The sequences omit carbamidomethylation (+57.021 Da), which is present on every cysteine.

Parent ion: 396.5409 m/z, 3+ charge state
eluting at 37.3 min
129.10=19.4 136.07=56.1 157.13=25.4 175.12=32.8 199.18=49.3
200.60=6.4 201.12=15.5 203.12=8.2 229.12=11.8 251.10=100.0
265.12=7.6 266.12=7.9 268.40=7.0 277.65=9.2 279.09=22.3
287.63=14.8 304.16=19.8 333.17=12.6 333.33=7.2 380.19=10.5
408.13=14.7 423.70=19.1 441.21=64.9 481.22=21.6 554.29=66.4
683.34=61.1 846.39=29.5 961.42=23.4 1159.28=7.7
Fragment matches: 251.10 -> internal-DY-CO, 554.29 -> y4, 441.21 -> y3, 683.34 -> y5, 136.07 -> imm. Y, 199.18 -> a2, 175.12 -> y1, 846.39 -> y6, 961.42 -> y7, 279.09 -> internal-DY, 481.22 -> y7(2+), 304.16 -> y2, 423.70 -> y6(2+), 201.12 -> internal-LD-CO, 333.17 -> y5-H2O(2+), 229.12 -> internal-LD, 380.19 -> internal-ELH, 277.65 -> y4(2+)
Best candidate: LLDYELHER
Probability correct: 0.99
Modified residues: none; Intensity explained: 83%; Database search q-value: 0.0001; Neutral mass: 1186.601 Da

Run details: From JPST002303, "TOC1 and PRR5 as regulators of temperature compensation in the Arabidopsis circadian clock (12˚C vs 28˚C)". Biological source: Arabidopsis thaliana. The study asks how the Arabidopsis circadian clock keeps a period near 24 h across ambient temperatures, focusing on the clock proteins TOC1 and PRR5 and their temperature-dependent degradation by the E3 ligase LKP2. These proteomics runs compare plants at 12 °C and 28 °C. Proteolysis was carried out with trypsin. Spectra from Orbitrap Exploris 480, fragmentation method HCD.